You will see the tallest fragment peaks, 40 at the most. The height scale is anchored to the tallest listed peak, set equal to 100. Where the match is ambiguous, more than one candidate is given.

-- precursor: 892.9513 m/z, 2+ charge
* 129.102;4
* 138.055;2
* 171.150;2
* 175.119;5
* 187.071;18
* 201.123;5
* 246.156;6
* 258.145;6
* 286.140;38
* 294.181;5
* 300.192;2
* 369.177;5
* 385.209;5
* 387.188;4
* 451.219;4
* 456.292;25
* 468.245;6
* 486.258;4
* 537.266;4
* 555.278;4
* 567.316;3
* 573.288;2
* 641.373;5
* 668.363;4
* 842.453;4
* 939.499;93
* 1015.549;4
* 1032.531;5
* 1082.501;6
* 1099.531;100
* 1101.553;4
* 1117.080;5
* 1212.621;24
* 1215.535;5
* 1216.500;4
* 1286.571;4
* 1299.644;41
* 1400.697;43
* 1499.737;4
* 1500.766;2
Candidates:
1) GEVVTSIC[Carbamidomethyl]PSNGQPIAR (0.99)
Mods: carbamidomethylation on C8
Protein: aldehyde dehydrogenase (NAD(+)) (NEMVEDRAFT_v1g175287, A7SXC6)
Residues: 67-83
Species: Nematostella vectensis
Measured neutral mass: 1783.888 Da
Assignments:
* 129.102;4 "?"
* 138.055;2 "?"
* 171.150;2 "?"
* 175.119;5 "y1"
* 187.071;18 "b2"
* 201.123;5 "VT internal"
* 246.156;6 "y2"
* 258.145;6 "a3"
* 286.140;38 "b3"
* 294.181;5 "?"
* 300.192;2 "VVT internal"
* 369.177;5 "?"
* 385.209;5 "b4"
* 387.188;4 "?"
* 451.219;4 "?"
* 456.292;25 "y4"
* 468.245;6 "b5-H2O"
* 486.258;4 "b5"
* 537.266;4 "?"
* 555.278;4 "b6-H2O"
* 567.316;3 "?"
* 573.288;2 "b6"
* 641.373;5 "y6"
* 668.363;4 "b7-H2O"
* 842.453;4 "y8"
* 939.499;93 "y9"
* 1015.549;4 "?"
* 1032.531;5 "?"
* 1082.501;6 "y10-NH3"
* 1099.531;100 "y10"
* 1101.553;4 "?"
* 1117.080;5 "?"
* 1212.621;24 "y11"
* 1215.535;5 "?"
* 1216.500;4 "?"
* 1286.571;4 "?"
* 1299.644;41 "y12"
* 1400.697;43 "y13"
* 1499.737;4 "?"
* 1500.766;2 "?"

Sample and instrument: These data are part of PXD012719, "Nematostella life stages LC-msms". Sampled organism(s): Nematostella vectensis. Proteins were subjected to digestion with trypsin. Measurements were performed with Q Exactive as the instrument. The software merged each recognised isotope cluster into one peak at charge 1.